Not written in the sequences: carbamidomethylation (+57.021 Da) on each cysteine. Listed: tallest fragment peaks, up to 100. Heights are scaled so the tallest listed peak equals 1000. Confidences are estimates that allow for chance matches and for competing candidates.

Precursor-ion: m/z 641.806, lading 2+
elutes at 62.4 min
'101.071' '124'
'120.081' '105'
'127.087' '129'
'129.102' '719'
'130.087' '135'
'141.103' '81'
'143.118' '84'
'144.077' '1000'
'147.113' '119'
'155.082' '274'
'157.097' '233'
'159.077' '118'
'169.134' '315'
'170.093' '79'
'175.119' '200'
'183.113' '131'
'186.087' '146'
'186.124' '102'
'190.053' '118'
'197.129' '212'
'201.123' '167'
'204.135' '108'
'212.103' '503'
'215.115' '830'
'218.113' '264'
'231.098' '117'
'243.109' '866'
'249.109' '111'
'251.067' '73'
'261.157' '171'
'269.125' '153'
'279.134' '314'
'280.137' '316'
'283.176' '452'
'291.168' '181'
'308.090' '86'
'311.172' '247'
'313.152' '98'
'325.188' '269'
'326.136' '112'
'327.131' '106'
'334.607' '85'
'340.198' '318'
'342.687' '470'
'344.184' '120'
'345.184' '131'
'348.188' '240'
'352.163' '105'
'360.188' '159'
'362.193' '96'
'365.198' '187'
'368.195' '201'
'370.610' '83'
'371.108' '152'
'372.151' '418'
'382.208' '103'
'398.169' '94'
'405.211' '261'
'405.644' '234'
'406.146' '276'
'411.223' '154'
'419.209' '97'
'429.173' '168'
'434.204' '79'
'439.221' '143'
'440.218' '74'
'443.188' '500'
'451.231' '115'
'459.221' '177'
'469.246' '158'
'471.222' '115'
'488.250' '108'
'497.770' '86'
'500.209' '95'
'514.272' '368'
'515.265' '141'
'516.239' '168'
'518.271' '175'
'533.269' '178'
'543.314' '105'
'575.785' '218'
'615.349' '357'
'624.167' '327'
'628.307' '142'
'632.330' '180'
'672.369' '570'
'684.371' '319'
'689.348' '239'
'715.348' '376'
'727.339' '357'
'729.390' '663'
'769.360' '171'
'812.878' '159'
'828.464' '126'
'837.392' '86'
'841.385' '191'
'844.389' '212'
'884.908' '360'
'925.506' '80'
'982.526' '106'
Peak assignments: 175.119 -> y1 +R, 514.272 -> y4 +PQN, 628.307 -> y5 +N, 715.348 -> y6 +S, 844.389 -> y7 +E, 326.136 -> b3 +[Gln->pyro-Glu]-QVD, 439.221 -> b4 +L, 183.113 -> a2, 411.223 -> a4, 101.071 -> immonium Q
Best hit: [Gln->pyro-Glu]-QVDLESNPQNR
How sure: 90%
Elemental formula: C52H83N17O21
Calculated monoisotopic mass: 1281.5949 Da
Bond coverage: 6 of 10
Source protein: Probable helicase with zinc finger domain (HELZ, P42694)
Protein positions: 1306-1316
Species: Homo sapiens
Neutral mass: 1281.597 Da
Residues whose order the peaks leave open: Q1-D3, P8-N10

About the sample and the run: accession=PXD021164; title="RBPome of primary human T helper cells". Organism(s): Homo sapiens. Sample details: material: CD4+ T helper cells (TH0 culture); treatment: UV crosslinking; extract: oligo-dT RNA interactome capture eluate, RNase treated. The protease used was trypsin. Spectra were recorded on Q Exactive HF using HCD fragmentation.